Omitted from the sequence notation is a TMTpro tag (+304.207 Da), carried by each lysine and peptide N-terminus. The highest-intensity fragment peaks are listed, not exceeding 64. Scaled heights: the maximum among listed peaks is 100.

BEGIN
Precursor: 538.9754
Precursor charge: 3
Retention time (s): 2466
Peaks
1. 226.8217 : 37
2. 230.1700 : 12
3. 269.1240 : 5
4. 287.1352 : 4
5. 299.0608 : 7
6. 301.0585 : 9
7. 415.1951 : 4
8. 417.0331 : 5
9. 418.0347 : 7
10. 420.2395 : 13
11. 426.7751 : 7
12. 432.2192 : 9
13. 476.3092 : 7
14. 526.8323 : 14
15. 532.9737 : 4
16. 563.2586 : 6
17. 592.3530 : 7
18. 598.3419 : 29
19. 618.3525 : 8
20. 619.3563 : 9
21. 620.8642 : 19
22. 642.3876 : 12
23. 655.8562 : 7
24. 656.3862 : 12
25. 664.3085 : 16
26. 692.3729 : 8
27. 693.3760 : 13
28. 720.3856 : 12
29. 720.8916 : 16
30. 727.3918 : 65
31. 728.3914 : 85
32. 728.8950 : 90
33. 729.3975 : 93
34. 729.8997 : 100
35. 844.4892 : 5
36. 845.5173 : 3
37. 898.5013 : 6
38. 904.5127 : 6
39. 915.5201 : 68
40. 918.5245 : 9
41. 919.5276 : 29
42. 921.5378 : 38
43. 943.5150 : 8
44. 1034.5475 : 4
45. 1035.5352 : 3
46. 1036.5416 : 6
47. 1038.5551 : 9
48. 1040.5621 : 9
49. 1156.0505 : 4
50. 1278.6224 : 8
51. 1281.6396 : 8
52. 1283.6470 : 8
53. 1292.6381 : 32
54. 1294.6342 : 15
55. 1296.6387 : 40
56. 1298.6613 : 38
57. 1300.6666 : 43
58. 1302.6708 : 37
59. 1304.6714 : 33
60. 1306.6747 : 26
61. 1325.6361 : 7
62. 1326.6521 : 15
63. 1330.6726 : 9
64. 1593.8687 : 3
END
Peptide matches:
1. DKVTMGAER (90%)
Modifications: only the fixed ones
Elemental formula: C56[13C]14H121N15[15N]4O21S
Calculated mass: 1613.9056 Da
Mass error: -0.8 ppm
Matched intensity: 12%
Cleavages seen: 7 of 8
Taxon: Bdellovibrio bacteriovorus
Precursor neutral mass: 1613.904 Da
Residues whose order the peaks leave open: E8-R9
Peak identities:
287.1352 y2-17
415.1951 y4-17
420.2395 b1
426.7751 b2(2+)
432.2192 y4
476.3092 b3(2+)
526.8323 b4(2+)
532.9737 prec-18(3+)
563.2586 y5
592.3530 b5(2+)
598.3419 y8(2+)
620.8642 b6(2+)
656.3862 b7(2+)
664.3085 y6

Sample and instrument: The sample is from Bdellovibrio bacteriovorus HD100. Sample conditions: strain: HD100 and K-12 MG1655; material: cell pellet; genotype: wild type; medium: Ca/HEPES buffer. Protein cleavage by trypsin. Instrument | Orbitrap Fusion Lumos.